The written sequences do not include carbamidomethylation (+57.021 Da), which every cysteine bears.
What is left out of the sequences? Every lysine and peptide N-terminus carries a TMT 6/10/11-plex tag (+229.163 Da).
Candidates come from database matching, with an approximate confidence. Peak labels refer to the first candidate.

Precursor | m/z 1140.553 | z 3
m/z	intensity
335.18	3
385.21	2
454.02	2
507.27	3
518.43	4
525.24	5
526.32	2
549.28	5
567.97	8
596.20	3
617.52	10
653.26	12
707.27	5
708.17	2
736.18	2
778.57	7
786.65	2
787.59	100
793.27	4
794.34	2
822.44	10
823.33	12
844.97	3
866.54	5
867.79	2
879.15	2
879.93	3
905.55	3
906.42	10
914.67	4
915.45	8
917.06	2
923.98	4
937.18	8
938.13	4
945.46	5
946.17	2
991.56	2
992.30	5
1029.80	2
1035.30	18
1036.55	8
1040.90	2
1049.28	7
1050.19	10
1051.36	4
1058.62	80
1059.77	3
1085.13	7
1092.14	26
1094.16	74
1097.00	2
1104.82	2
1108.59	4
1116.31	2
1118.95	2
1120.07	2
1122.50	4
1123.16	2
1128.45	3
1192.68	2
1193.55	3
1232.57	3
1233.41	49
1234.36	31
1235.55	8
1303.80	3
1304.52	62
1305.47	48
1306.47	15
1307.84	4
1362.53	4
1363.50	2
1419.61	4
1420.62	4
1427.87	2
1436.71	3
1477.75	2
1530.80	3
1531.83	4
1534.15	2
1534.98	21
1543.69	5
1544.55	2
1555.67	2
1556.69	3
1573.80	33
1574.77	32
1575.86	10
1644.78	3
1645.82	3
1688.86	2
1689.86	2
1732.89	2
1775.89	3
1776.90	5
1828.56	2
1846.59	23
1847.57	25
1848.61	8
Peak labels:
549.28	y4
707.27	y6
937.18	y8
1050.19	y9
653.26	y12^2+
1362.53	y13
1419.61	y14
1573.80	y16
787.59	y16^2+
1644.78	y17
823.33	y17^2+
945.46	y20^2+
1058.62	y22^2+
1094.16	y23^2+
736.18	b6
793.27	b7
906.42	b8
1035.30	b9
567.97	b10^2+
1233.41	b11
617.52	b11^2+
1304.52	b12
1530.80	b14
1775.89	b17
1846.59	b18
923.98	b18^2+
1116.31	b10-H2O
708.17	y6 M+1
794.34	b7 M+1
938.13	y8 M+1
1051.36	y9 M+1
1234.36	b11 M+1
1363.50	y13 M+1
1420.62	y14 M+1
1531.83	b14 M+1
1574.77	y16 M+1
1645.82	y17 M+1
1847.57	b18 M+1
First choice: SGSTSSGLEVVAPEGTSAPGGGPGTLDDSATICR
Estimated confidence: secure, 99%
PTMs: only the fixed ones
Calculated monoisotopic mass: 3418.6361 Da
Explained intensity: 68%
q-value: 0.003
Protein match: Transcription intermediary factor 1-beta (TRIM28, Q13263)
Position in protein: 596-629
Species: Homo sapiens
Residues whose order the peaks leave open: S1-S6, P13-E14, G15-S17, P19-G20, P23-T25, S29-A30, T31-R34

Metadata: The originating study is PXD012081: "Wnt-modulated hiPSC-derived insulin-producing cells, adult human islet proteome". This sample is of Homo sapiens origin. Recorded for this sample: run type: fraction series; material: hiPSC-derived pancreatic endocrine cells and adult pancreatic islets (mixed in TMT pool); extract: basic pH reversed-phase peptide fraction. Proteolysis was carried out with trypsin. Spectra from Orbitrap Fusion, fragmentation method CID. MS2 resolution: low (0.5 m/z tolerance).